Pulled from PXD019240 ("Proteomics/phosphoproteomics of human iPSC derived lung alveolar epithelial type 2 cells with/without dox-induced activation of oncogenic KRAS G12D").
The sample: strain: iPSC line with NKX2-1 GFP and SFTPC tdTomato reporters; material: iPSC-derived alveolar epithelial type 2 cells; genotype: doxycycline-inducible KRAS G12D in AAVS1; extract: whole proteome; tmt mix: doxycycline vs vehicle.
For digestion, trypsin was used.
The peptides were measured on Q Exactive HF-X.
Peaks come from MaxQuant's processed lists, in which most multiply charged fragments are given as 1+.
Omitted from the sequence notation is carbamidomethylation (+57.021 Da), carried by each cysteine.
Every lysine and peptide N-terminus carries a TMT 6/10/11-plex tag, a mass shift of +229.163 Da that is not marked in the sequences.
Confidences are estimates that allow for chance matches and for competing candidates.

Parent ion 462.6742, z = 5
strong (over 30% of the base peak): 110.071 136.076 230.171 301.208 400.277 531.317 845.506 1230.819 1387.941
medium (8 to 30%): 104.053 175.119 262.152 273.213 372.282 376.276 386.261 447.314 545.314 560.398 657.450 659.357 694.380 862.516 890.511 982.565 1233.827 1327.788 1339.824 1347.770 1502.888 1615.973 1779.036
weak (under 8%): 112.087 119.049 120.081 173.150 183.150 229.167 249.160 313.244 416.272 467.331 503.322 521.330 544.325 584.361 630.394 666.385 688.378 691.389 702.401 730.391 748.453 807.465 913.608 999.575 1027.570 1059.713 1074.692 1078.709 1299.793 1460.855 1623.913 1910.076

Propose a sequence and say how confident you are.
1) AVMYLYKHPKESR (high, 99%)

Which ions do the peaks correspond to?
imm(M) = 104.05 | imm(H) = 110.07 | imm(R-NH3) = 112.09 | imm(Y) = 136.08 | y1 = 175.12 | intact tag = 230.17 | y2 = 262.15 | a1 = 273.21 | b1 = 301.21 | a2 = 372.28 | b2 = 400.28 | a3 = 503.32 | int(YK) = 521.33 | b3 = 531.32 | int(PKE) = 584.36 | a4 = 666.39 | b4 = 694.38 | y4 = 748.45 | b5 = 807.47 | y5 = 845.51 | y6 = 982.57 | a7 = 1299.79 | b7 = 1327.79 | y7 = 1339.82 | y8 = 1502.89 | y9 = 1615.97 | y10 = 1779.04 | y11 = 1910.08

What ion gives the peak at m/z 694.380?
The signal at m/z 694.380 corresponds to b4, namely the first 4 residues (AVMY), charge 1+.